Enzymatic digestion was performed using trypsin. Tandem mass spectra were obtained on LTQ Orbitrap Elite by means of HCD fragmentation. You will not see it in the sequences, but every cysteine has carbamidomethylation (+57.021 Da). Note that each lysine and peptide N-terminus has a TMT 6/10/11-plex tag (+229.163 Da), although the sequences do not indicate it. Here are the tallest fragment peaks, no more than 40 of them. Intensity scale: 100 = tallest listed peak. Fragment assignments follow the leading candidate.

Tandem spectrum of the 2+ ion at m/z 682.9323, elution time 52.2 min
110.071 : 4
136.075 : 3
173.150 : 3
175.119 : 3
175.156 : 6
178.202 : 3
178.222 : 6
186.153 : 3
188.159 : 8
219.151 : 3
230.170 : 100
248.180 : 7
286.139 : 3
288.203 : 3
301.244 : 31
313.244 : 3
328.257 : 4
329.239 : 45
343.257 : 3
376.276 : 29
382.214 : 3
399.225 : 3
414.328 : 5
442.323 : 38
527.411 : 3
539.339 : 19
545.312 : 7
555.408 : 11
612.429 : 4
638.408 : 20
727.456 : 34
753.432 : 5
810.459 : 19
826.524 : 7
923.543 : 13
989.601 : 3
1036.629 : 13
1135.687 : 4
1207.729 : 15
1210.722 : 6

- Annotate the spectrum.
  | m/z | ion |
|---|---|
| 136.075 | immonium Y |
| 230.170 | tag ion |
| 286.139 | IGD internal |
| 301.244 | a1 |
| 329.239 | b1 |
| 376.276 | y1 |
| 399.225 | LIGD internal |
| 414.328 | a2 |
| 442.323 | b2 |
| 527.411 | a3 |
| 539.339 | y2 |
| 555.408 | b3 |
| 612.429 | b4 |
| 638.408 | y3 |
| 727.456 | b5 |
| 753.432 | y4 |
| 810.459 | y5 |
| 826.524 | b6 |
| 923.543 | y6 |
| 1036.629 | y7 |

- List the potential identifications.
  VLIGDVYK 99%